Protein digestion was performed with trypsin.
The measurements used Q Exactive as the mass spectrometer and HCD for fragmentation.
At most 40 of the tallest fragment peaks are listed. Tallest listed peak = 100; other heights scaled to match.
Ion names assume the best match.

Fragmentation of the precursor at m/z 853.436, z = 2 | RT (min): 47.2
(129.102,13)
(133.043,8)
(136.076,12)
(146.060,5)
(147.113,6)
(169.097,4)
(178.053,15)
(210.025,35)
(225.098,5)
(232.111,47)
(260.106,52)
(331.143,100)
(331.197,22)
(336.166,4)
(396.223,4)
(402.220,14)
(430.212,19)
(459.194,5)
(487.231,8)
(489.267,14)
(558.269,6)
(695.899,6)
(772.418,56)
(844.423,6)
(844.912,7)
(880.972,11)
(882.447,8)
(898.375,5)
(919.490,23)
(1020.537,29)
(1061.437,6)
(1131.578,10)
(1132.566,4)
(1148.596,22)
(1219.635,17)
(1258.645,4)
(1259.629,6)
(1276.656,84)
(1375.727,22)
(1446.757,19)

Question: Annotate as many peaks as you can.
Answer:
- 147.113: y1+ +K
- 331.197: y3+ +PS
- 489.267: y5+ +SA
- 772.418: y8+ +PSV
- 919.490: y9+ +F
- 1020.537: y10+ +T
- 1148.596: y11+ +Q
- 1219.635: y12+ +A
- 1276.656: y13+ +G
- 1375.727: y14+ +V
- 1446.757: y15+ +A
- 260.106: b2+ +C(+57.02)V
- 331.143: b3+ +A
- 430.212: b4+ +V
- 487.231: b5+ +G
- 558.269: b6+ +A
- 129.102: y1-H2O+
- 1131.578: y11-NH3+
- 1258.645: y13-H2O+
- 1259.629: y13-NH3+
- 133.043: a1+
- 232.111: a2+
- 402.220: a4+
- 844.423: p-H2O++
- 844.912: p-NH3++
- 169.097: internal AP

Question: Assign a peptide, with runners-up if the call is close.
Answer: C(+57.02)VAVGAQTFPSVSAPSK, very strong

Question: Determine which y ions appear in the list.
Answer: y1, y3, y5, y8, y9, y10, y11, y12, y13, y14 and y15.

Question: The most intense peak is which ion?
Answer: Peak m/z 331.143 -> b3+: the first 3 residues (CVA), charge 1+.

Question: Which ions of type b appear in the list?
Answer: b2, b3, b4, b5 and b6.

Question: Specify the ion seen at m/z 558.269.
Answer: The annotation at m/z 558.269 is b6+, which stands for the first 6 residues (CVAVGA), charge 1+.